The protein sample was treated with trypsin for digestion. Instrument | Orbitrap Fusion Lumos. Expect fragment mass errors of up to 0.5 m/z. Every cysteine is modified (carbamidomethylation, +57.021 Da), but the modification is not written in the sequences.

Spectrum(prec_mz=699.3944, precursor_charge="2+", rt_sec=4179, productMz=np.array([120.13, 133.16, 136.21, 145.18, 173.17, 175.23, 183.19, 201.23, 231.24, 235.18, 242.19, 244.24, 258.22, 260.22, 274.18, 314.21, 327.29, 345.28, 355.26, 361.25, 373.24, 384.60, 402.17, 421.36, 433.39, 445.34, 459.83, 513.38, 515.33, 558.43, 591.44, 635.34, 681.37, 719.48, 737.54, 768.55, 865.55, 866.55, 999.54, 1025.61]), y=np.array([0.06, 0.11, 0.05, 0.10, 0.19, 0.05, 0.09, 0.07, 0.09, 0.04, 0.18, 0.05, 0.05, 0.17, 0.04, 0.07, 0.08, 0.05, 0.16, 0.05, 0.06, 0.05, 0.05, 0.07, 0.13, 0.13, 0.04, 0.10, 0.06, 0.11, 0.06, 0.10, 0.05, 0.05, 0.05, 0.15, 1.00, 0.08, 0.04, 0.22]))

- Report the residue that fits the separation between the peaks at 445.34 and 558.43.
  That is a gap of 113.09, so it matches leucine or isoleucine (L/I) (residue mass 113.08).

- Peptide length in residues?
  It has 13 residues.

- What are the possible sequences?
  {"TASLCPPIIGLQK": "near certain"}

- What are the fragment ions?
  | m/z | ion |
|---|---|
| 865.55 | y8 |
| 1025.61 | y9 |
| 173.17 | b2 |
| 242.19 | b3-H2O |
| 260.22 | b3 |
| 355.26 | b4-H2O |
| 768.55 | y7 |
| 445.34 | y4 |
| 433.39 | y8(2+) |
| 558.43 | y5 |
| 513.38 | y9(2+) |
| 145.18 | a2 |
| 866.55 | y8 isotope |
| 373.24 | b4 |
| 515.33 | b5-H2O |
| 258.22 | y2-NH3 |
| 345.28 | a4 |

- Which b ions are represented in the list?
  b2, b3 and b4.